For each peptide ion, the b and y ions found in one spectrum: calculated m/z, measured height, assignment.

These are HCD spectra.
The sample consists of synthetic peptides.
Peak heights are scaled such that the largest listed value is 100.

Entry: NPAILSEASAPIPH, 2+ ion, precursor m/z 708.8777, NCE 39
156.077   28.00 = y1
212.103   62.99 = b2
253.130   100.00 = y2
283.140   42.99 = b3
366.214   1.00 = y3
396.224   11.00 = b4
463.266   9.00 = y4
509.308   2.00 = b5
534.303   2.00 = y5
621.336   1.00 = y6
692.373   2.00 = y7
908.447   3.00 = y9
1021.531   2.00 = y10

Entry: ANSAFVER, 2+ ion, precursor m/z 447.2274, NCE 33
175.119   56.01 = y1
186.087   32.01 = b2
273.119   11.00 = b3
275.653   2.00 = y4++
304.162   18.01 = y2
403.230   42.99 = y3
550.298   100.00 = y4
621.336   47.00 = y5
708.367   91.99 = y6
822.410   7.00 = y7

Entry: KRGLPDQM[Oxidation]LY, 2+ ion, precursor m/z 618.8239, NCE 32
182.081   17.58 = y1
285.203   6.59 = b2
295.165   27.47 = y2
334.198   8.79 = b6++
342.225   4.39 = b3
398.227   43.95 = b7++
442.201   8.79 = y3
455.309   43.95 = b4
471.745   100.00 = b8++
528.287   31.86 = b9++
552.362   5.49 = b5
667.389   78.03 = b6
782.339   12.08 = y6
795.447   48.34 = b7
942.483   38.45 = b8
1055.567   4.39 = b9
1108.546   2.20 = y9

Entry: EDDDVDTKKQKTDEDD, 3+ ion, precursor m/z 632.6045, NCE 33
134.045   56.98 = y1
245.077   22.00 = b2
249.072   36.01 = y2
360.104   12.00 = b3
378.114   6.00 = y3
475.131   6.00 = b4
489.722   6.00 = y8++
493.141   3.00 = y4
553.770   12.00 = y9++
594.189   7.00 = y5
604.294   56.98 = y10++
661.807   100.00 = y11++
702.336   40.99 = b12++
711.341   60.01 = y12++
722.284   13.00 = y6
759.850   27.00 = b13++
768.855   46.00 = y13++
824.371   3.00 = b14++
826.368   58.01 = y14++
850.342   10.00 = y7
881.884   5.00 = b15++
883.882   26.00 = y15++
978.437   14.00 = y8
1106.532   3.00 = y9
1207.580   2.00 = y10
1322.607   2.00 = y11

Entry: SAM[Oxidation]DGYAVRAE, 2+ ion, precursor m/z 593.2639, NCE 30
148.060   4.00 = y1
159.076   21.00 = b2
219.098   6.00 = y2
306.112   15.00 = b3
375.199   50.98 = y3
421.139   11.00 = b4
474.267   40.99 = y4
478.160   7.00 = b5
514.229   31.01 = y9++
545.304   99.02 = y5
549.748   3.00 = y10++
641.224   4.00 = b6
708.367   39.99 = y6
712.261   3.00 = b7
765.389   79.98 = y7
880.416   100.00 = y8
967.430   4.00 = b9
1027.451   22.00 = y9

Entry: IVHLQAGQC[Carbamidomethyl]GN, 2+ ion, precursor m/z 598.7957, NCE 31
133.061   100.00 = y1
190.082   60.01 = y2
350.113   95.02 = y3
350.219   95.02 = b3
424.243   20.00 = b8++
463.303   48.00 = b4
591.361   66.02 = b5
662.398   56.01 = b6
719.420   43.99 = b7
847.478   89.99 = b8
1007.509   39.99 = b9
1064.531   24.00 = b10

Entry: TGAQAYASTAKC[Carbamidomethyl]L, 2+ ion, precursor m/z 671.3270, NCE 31
132.102   8.00 = y1
159.076   60.01 = b2
230.114   52.98 = b3
292.133   81.01 = y2
358.172   60.99 = b4
420.228   64.99 = y3
429.209   49.00 = b5
491.265   24.00 = y4
556.774   6.00 = y10++
592.312   31.01 = y5
605.780   6.00 = b12++
663.310   11.00 = b7
679.344   68.02 = y6
750.381   89.99 = y7
913.445   100.00 = y8
984.482   89.01 = y9
1050.521   4.00 = b11
1112.541   13.00 = y10
1183.578   6.00 = y11
1240.599   5.00 = y12

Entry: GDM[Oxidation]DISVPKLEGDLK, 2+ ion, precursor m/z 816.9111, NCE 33
147.113   16.00 = y1
173.056   1.00 = b2
260.197   26.00 = y2
320.091   14.00 = b3
432.245   14.00 = y4
435.118   36.01 = b4
450.263   4.00 = y8++
548.202   7.00 = b5
561.288   11.00 = y5
599.856   5.00 = y11++
635.234   4.00 = b6
674.372   13.00 = y6
730.887   3.00 = y13++
802.467   3.00 = y7
899.520   100.00 = y8
998.588   16.00 = y9
1072.534   1.00 = b10
1085.620   48.00 = y10
1198.704   8.00 = y11
1201.577   1.00 = b11
1313.731   5.00 = y12
1373.625   4.00 = b13

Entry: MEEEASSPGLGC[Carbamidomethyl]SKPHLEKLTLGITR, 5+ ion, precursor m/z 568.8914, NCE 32
175.119   9.88 = y1
261.090   43.21 = b2
276.167   7.41 = y2
280.182   2.47 = y5++
330.706   1.23 = y6++
389.251   7.41 = y3
390.133   18.52 = b3
446.272   66.65 = y4
451.295   8.64 = y8++
459.945   6.17 = y12+++
519.176   18.52 = b4
531.654   3.70 = y14+++
559.356   30.86 = y5
572.358   8.64 = y10++
584.998   12.35 = y15+++
590.213   12.35 = b5
604.005   62.94 = y16+++
640.888   6.17 = y11++
641.700   22.22 = y17+++
660.404   40.75 = y6
660.707   49.39 = y18+++
677.245   4.94 = b6
689.414   28.39 = y12++
693.058   100.00 = y19+++
722.068   9.88 = y20+++
751.079   3.70 = y21+++
753.462   3.70 = y13++
764.277   2.47 = b7
773.488   22.22 = y7
774.758   2.47 = y22+++
796.978   11.11 = y14++
876.993   4.94 = y15++
901.583   8.64 = y8
905.504   22.22 = y16++
918.351   1.23 = b9
962.046   4.94 = y17++
990.557   7.41 = y18++
1030.625   7.41 = y9
1039.083   3.70 = y19++
1143.710   3.70 = y10
1377.821   3.70 = y12

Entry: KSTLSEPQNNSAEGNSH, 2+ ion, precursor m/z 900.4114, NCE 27
156.077   33.33 = y1
243.109   16.66 = y2
414.173   33.33 = y4
646.341   83.35 = b6
1154.482   100.00 = y11

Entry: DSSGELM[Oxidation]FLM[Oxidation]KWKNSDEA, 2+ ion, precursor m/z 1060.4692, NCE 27
203.066   10.00 = b2
334.124   10.00 = y3
347.120   5.00 = b4
421.157   10.00 = y4
476.162   50.00 = b5
535.199   39.99 = y5
589.246   35.01 = b6
663.294   89.99 = y6
736.282   35.01 = b7
766.350   15.00 = y12++
793.373   10.00 = b13++
822.892   30.00 = y13++
849.374   45.00 = y7
850.395   60.01 = b14++
883.350   25.00 = b8
887.413   15.00 = y14++
893.911   20.00 = b15++
915.924   25.00 = y15++
951.424   100.00 = b16++
959.440   20.00 = y16++
977.469   54.98 = y8
1002.956   50.00 = y17++
1015.945   54.98 = b17++
1124.504   30.00 = y9
1143.470   15.00 = b10
1237.588   15.00 = y10
1271.565   10.00 = b11
1384.657   15.00 = y11
1457.644   10.00 = b12

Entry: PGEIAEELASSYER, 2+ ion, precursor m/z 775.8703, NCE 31
155.081   28.00 = b2
175.119   32.01 = y1
284.124   83.01 = b3
397.208   31.01 = b4
468.245   17.00 = b5
554.257   8.00 = y4
641.289   24.00 = y5
712.326   36.01 = y6
726.330   6.00 = b7
825.410   30.00 = y7
954.453   45.00 = y8
1083.495   56.01 = y9
1084.516   7.00 = b11
1154.532   100.00 = y10
1267.616   23.00 = y11
1396.659   7.00 = y12
1453.681   17.00 = y13

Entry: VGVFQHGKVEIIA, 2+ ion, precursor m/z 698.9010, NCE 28
157.097   3.00 = b2
203.139   16.00 = y2
256.166   8.00 = b3
316.223   1.00 = y3
403.234   2.00 = b4
427.238   2.00 = b8++
476.772   2.00 = b9++
531.293   3.00 = b5
541.293   34.01 = b10++
571.322   5.00 = y10++
597.835   100.00 = b11++
620.856   2.00 = y11++
649.367   4.00 = y12++
654.377   47.00 = b12++
668.352   7.00 = b6
725.373   1.00 = b7
729.451   4.00 = y7
853.468   7.00 = b8
866.509   8.00 = y8
952.536   5.00 = b9
994.568   3.00 = y9
1081.579   14.00 = b10
1141.636   2.00 = y10
1194.663   17.00 = b11